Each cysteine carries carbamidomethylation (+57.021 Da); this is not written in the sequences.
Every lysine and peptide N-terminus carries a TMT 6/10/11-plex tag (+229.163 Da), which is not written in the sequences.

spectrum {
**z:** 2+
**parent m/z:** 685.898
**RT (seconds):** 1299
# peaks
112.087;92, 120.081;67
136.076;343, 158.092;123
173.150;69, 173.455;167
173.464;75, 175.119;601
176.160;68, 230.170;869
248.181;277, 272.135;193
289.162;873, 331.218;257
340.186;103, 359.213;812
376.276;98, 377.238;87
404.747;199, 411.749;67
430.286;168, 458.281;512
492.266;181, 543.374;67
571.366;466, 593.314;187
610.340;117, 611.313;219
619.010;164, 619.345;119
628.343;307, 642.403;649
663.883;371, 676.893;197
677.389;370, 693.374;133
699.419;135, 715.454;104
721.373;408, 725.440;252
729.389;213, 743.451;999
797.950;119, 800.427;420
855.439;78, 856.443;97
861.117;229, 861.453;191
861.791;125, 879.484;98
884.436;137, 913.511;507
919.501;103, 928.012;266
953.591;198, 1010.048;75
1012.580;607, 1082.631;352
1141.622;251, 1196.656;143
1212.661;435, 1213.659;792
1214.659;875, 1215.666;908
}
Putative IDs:
1. EVLATPLENR, 99%
Monoisotopic mass: 1369.7768 Da; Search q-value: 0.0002; Protein: Uncharacterized protein C2orf74 (C2orf74, A8MZ97); Residues: 94-103
Ions assigned: immonium R-NH3 112.087, y1-NH3 158.092, y1 175.119, cleaved tag 230.170, y2-NH3 272.135, y2 289.162, a1 331.218, internal-PLE 340.186, b1 359.213, a2 430.286, b2 458.281, a3 543.374, b3 571.366, y5-NH3 611.313, y5 628.343, b4 642.403, parent-H2O^2 676.893, parent-NH3^2 677.389, a5 715.454, b5-H2O 725.440, y6 729.389, b5 743.451, y7 800.427, y8 913.511, b7 953.591, y9 1012.580, b8 1082.631

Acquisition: Source species: Homo sapiens. Recorded for this sample: material: sperm from semen; clinical group: normal. Proteolytic enzyme: trypsin. The mass spectrometer used was Orbitrap Fusion, with HCD as the fragmentation method.